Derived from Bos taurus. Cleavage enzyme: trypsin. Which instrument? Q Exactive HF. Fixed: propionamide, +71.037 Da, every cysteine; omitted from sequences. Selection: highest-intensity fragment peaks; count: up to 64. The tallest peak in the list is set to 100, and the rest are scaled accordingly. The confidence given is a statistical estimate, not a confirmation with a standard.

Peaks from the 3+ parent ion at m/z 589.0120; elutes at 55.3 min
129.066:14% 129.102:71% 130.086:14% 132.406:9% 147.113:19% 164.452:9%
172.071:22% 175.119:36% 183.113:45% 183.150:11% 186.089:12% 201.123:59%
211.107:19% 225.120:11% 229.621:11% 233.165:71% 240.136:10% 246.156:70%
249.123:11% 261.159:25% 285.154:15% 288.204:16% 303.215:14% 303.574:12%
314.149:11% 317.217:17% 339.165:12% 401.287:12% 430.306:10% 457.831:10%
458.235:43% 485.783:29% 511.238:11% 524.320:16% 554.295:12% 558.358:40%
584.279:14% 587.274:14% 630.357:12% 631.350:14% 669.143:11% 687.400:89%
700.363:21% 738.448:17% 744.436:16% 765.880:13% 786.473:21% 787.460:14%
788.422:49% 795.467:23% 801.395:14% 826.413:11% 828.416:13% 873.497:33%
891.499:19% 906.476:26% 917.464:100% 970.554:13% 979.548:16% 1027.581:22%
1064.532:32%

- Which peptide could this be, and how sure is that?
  {"LKGPQITGPSVEGALGLK": "99%"}

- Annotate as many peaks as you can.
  {"y1-H2O": 129.10, "y1-NH3": 130.09, "y1": 147.11, "y3": 317.22, "y4": 430.31, "y10 2+": 485.78, "b5": 524.32, "y6": 558.36, "y7": 687.40, "b7": 738.45, "y8": 786.47, "b8": 795.47, "y9": 873.50, "y10": 970.55, "b10": 979.55, "y11": 1027.58}
Probably co-isolated: IFEGTNDILR, 2+, precursor 589.32. Ions: y1 175.12, b2 261.16, y2 288.20, y3 401.29, y5 630.36, y7 788.42, y8 917.46, y9 1064.53